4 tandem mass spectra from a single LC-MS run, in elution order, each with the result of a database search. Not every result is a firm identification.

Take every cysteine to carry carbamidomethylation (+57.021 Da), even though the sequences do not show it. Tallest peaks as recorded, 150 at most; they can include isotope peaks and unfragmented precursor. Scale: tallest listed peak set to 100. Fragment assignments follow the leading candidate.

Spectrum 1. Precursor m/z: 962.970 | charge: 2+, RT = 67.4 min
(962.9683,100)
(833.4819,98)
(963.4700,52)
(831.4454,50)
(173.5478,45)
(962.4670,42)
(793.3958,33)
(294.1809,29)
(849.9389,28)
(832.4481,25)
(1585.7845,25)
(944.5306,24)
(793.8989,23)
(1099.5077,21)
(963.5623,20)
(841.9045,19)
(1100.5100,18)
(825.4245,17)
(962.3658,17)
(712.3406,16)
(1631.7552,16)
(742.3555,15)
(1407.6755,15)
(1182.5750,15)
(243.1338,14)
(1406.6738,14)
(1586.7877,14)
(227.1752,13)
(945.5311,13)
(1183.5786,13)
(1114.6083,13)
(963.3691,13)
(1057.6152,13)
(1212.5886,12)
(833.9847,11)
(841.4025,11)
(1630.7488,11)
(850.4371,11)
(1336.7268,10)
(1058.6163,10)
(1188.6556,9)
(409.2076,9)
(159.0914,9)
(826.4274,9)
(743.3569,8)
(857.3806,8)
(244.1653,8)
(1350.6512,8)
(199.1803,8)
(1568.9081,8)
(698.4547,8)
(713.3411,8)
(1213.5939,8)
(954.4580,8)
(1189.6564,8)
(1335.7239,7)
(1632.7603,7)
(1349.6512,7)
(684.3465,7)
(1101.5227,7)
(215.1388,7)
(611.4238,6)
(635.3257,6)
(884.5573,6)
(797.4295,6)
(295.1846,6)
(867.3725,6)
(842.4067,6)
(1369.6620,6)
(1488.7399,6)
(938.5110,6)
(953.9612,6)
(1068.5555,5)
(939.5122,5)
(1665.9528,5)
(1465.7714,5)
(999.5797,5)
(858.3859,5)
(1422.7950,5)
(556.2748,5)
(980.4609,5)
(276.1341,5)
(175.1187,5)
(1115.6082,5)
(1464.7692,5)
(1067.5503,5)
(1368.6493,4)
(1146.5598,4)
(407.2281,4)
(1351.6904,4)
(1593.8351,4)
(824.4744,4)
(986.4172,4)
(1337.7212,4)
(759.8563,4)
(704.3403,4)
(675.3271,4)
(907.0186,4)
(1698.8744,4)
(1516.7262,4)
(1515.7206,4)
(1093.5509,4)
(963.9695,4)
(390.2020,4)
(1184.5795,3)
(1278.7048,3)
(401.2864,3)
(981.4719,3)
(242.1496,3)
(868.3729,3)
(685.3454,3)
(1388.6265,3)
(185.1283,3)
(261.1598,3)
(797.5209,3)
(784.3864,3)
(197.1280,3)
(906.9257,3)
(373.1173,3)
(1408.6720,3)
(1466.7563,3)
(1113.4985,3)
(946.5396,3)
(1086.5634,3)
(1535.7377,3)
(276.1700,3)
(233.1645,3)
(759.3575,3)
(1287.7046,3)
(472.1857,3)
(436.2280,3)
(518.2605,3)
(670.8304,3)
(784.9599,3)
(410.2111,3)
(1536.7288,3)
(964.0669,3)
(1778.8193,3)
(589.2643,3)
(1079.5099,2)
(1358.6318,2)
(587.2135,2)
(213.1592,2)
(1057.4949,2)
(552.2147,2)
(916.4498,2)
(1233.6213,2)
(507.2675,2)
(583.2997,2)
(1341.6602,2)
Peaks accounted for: 294.1809 -> y2 +FK; 409.2076 -> y3 +D; 556.2748 -> y4 +F; 742.3555 -> y5 +W; 857.3806 -> y6 +D; 986.4172 -> y7 +E; 1099.5077 -> y8 +L; 1212.5886 -> y9 +I; 1349.6512 -> y10 +H; 675.3271 -> y10++; 1406.6738 -> y11 +G; 841.4025 -> y13++ +FQ; 243.1338 -> b2 +LE; 390.2020 -> b3 +F; 518.2605 -> b4 +Q; 712.3406 -> b6 +GH; 825.4245 -> b7 +I; 938.5110 -> b8 +L; 1067.5503 -> b9 +E; 1182.5750 -> b10 +D; 1368.6493 -> b11 +W; 1515.7206 -> b12 +F; 1630.7488 -> b13 +D; 276.1700 -> y2-H2O; 1516.7262 -> y12-H2O; 759.3575 -> y12-NH3++; 1350.6512 -> b11-H2O; 215.1388 -> a2; 684.3465 -> a6; 797.4295 -> a7; 953.9612 -> p-NH3++; 962.4670 -> p++; 436.2280 -> internal QGHI; 159.0914 -> imm(W); 295.1846 -> y2 13C; 410.2111 -> y3 13C; 685.3454 -> a6 13C; 713.3411 -> b6 13C; 743.3569 -> y5 13C; 759.8563 -> y12-NH3++ 13C; 826.4274 -> b7 13C; 841.9045 -> y13++ 13C; 842.4067 -> y13++ 13C2; 858.3859 -> y6 13C; 939.5122 -> b8 13C; 954.4580 -> p-NH3++ 13C; 962.9683 -> p++ 13C; 963.4700 -> p++ 13C2; 963.9695 -> p++ 13C3; 1068.5555 -> b9 13C; 1100.5100 -> y8 13C; 1101.5227 -> y8 13C2; 1183.5786 -> b10 13C; 1184.5795 -> b10 13C2; 1213.5939 -> y9 13C; 1369.6620 -> b11 13C; 1407.6755 -> y11 13C; 1408.6720 -> y11 13C2; 1631.7552 -> b13 13C; 1632.7603 -> b13 13C2
Top hit: LEFQGHILEDWFDFK picked at isotope +1
Confidence in the match: 0.99
Molecular formula: C93H126N20O25 | Calculated monoisotopic mass: 1922.9203 Da | Cleavages seen: 12 of 14

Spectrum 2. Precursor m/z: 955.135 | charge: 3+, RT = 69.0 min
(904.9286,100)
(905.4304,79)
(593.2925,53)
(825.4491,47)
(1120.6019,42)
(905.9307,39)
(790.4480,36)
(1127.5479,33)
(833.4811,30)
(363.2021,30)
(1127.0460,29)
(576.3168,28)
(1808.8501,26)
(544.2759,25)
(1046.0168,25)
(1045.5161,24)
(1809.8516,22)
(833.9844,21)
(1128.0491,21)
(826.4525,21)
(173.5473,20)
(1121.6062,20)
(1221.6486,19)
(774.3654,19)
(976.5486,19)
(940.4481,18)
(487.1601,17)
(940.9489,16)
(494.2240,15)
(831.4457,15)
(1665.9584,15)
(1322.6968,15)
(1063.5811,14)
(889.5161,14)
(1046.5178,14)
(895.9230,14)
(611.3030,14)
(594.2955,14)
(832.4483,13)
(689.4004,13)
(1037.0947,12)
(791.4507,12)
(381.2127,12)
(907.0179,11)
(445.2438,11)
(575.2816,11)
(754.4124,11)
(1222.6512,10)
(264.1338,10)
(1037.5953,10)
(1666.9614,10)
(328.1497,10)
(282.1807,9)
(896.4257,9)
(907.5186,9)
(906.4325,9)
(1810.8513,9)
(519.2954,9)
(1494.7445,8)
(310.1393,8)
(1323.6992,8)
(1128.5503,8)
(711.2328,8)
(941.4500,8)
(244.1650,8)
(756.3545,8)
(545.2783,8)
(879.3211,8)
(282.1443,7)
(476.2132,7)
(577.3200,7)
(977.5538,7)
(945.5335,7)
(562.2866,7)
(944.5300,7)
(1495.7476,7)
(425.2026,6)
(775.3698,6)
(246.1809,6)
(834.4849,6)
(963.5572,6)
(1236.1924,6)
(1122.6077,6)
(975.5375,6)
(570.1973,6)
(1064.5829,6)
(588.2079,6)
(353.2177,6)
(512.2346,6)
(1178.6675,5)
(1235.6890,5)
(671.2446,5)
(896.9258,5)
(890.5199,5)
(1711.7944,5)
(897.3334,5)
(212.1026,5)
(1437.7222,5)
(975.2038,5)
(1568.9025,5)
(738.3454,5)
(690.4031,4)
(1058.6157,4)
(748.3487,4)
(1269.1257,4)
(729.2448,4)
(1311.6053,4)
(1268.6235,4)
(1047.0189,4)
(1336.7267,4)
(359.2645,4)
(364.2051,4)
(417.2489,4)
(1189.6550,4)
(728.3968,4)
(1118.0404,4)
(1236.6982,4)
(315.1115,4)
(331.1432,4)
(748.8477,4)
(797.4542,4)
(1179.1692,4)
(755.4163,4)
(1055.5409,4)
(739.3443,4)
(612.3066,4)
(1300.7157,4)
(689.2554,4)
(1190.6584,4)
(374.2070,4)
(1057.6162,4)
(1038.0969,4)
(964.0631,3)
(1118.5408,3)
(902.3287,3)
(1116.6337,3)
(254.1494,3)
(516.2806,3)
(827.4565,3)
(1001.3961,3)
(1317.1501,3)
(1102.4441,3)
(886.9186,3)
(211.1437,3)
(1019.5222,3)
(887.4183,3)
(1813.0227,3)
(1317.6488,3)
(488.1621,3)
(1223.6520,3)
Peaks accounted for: 246.1809 -> y2 +VK; 359.2645 -> y3 +L; 519.2954 -> y4 +C; 576.3168 -> y5 +G; 689.4004 -> y6 +L; 790.4480 -> y7 +T; 889.5161 -> y8 +V; 976.5486 -> y9 +S; 1063.5811 -> y10 +S; 1120.6019 -> y11 +G; 1221.6486 -> y12 +T; 1322.6968 -> y13 +T; 1437.7222 -> y14 +D; 1494.7445 -> y15 +G; 1711.7944 -> y17 +GC; 1808.8501 -> y18 +P; 904.9286 -> y18++; 940.4481 -> y19++ +A; 1045.5161 -> y21++ +PL; 1127.0460 -> y22++ +Y; 1268.6235 -> y25++ +PSV; 1317.1501 -> y26++ +P; 328.1497 -> b3 +[+27.9949]-TTP; 425.2026 -> b4 +P; 512.2346 -> b5 +S; 611.3030 -> b6 +V; 774.3654 -> b7 +Y; 1055.5409 -> b10 +PLA; 895.9230 -> y18-H2O++; 1118.0404 -> y22-H2O++; 310.1393 -> b3-H2O; 494.2240 -> b5-H2O; 593.2925 -> b6-H2O; 756.3545 -> b7-H2O; 211.1437 -> internal PL; 264.1338 -> internal PPS-H2O; 282.1443 -> internal PPS; 282.1807 -> internal PLA; 315.1115 -> internal PGC; 331.1432 -> internal LGC; 374.2070 -> internal YPL; 381.2127 -> internal PPSV; 445.2438 -> internal YPLA; 487.1601 -> internal PGCGD; 544.2759 -> internal PPSVY; 588.2079 -> internal PGCGDT; 488.1621 -> internal PGCGD 13C; 545.2783 -> internal PPSVY 13C; 577.3200 -> y5 13C; 594.2955 -> b6-H2O 13C; 612.3066 -> b6 13C; 690.4031 -> y6 13C; 775.3698 -> b7 13C; 791.4507 -> y7 13C; 890.5199 -> y8 13C; 896.4257 -> y18-H2O++ 13C; 896.9258 -> y18-H2O++ 13C2; 905.4304 -> y18++ 13C; 905.9307 -> y18++ 13C2; 906.4325 -> y18++ 13C3; 940.9489 -> y19++ 13C; 941.4500 -> y19++ 13C2; 977.5538 -> y9 13C; 1046.0168 -> y21++ 13C; 1046.5178 -> y21++ 13C2; 1047.0189 -> y21++ 13C3; 1064.5829 -> y10 13C; 1118.5408 -> y22-H2O++ 13C; 1121.6062 -> y11 13C; 1122.6077 -> y11 13C2; 1127.5479 -> y22++ 13C; 1128.0491 -> y22++ 13C2; 1128.5503 -> y22++ 13C3; 1222.6512 -> y12 13C; 1223.6520 -> y12 13C2; 1269.1257 -> y25++ 13C; 1317.6488 -> y26++ 13C; 1323.6992 -> y13 13C; 1495.7476 -> y15 13C; 1809.8516 -> y18 13C; 1810.8513 -> y18 13C2
Top hit: [+27.9949]-TTPPSVYPLAPGCGDTTGSSVTLGCLVK
Confidence in the match: 0.55
Other candidates: T[+27.9949]TPPSVYPLAPGCGDTTGSSVTLGCLVK (0.15); TT[+27.9949]PPSVYPLAPGCGDTTGSSVTLGCLVK (0.15)
These differ only in where the modification sits.

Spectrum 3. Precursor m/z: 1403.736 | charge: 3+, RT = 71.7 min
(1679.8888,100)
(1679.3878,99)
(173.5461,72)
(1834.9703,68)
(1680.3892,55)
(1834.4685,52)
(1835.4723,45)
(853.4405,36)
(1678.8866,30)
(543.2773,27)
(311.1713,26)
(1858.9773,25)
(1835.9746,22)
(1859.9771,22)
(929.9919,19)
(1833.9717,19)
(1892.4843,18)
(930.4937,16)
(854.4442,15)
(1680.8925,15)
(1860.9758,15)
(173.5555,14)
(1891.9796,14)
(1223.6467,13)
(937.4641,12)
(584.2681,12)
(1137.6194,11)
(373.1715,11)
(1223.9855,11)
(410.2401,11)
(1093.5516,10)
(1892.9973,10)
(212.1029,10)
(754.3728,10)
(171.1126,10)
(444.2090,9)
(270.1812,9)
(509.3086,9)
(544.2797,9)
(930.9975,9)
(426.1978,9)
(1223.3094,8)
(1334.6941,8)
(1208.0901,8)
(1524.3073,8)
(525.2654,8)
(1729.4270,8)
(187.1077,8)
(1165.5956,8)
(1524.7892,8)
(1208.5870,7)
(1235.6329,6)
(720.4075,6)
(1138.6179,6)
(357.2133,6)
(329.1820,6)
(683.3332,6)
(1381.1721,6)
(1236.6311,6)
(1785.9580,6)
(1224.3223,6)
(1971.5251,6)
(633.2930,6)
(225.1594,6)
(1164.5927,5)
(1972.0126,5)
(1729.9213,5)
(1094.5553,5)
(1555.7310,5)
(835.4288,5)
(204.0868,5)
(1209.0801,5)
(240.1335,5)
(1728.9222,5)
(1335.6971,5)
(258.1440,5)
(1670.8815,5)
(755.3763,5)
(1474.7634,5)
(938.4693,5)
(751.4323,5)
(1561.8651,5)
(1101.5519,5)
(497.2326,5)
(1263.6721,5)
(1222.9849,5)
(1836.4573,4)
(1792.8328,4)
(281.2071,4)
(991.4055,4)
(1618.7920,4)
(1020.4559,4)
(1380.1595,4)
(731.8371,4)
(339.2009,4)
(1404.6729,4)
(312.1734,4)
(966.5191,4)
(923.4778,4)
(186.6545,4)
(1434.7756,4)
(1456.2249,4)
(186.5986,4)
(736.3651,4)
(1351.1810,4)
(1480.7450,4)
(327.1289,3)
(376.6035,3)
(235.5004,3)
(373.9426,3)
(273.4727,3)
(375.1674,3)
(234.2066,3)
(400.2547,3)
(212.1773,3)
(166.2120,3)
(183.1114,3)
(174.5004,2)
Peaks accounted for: none
Top hit: unassigned

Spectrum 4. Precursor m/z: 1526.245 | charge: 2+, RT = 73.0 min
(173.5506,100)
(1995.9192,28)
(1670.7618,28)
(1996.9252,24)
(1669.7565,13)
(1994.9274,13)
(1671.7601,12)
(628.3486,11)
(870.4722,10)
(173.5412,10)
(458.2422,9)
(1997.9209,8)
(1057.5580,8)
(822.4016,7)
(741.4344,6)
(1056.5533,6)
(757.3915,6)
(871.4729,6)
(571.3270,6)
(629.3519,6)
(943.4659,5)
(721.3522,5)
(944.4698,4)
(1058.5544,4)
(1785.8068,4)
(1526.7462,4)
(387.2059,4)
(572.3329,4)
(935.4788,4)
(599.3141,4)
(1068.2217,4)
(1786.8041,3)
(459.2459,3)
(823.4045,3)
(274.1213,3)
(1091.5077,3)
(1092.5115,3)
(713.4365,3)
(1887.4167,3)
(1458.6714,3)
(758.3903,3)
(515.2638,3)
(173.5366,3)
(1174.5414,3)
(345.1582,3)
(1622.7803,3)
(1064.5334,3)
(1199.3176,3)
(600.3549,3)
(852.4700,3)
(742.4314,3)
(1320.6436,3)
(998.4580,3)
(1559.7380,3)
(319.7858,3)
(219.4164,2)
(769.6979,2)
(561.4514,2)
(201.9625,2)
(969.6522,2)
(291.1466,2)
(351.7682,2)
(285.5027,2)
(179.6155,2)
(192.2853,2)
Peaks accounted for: 721.3522 -> y6; 822.4016 -> y7 +T; 935.4788 -> y8 +L; 1064.5334 -> y9 +E; 1669.7565 -> y14; 1994.9274 -> y17 +PID; 274.1213 -> b2 +LC; 387.2059 -> b3 +L; 458.2422 -> b4 +A; 571.3270 -> b5 +L; 628.3486 -> b6 +G; 741.4344 -> b7 +I; 870.4722 -> b8 +E; 1056.5533 -> b9 +W; 852.4700 -> b8-H2O; 600.3549 -> a6; 713.4365 -> a7; 345.1582 -> internal CLA; 459.2459 -> b4 13C; 572.3329 -> b5 13C; 629.3519 -> b6 13C; 742.4314 -> b7 13C; 823.4045 -> y7 13C; 871.4729 -> b8 13C; 1057.5580 -> b9 13C; 1058.5544 -> b9 13C2; 1670.7618 -> y14 13C; 1671.7601 -> y14 13C2; 1995.9192 -> y17 13C; 1996.9252 -> y17 13C2; 1997.9209 -> y17 13C3
Top hit: LCLALGIEWPIDPDETYELTTDNMLK picked at isotope +1
Confidence in the match: 0.99
Molecular formula: C136H212N30O45S2 | Calculated monoisotopic mass: 3049.4664 Da | Cleavages seen: 13 of 25

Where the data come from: The analysed material came from Mus musculus. Digestion protease: trypsin. Instrument and fragmentation method: Orbitrap Fusion Lumos, HCD.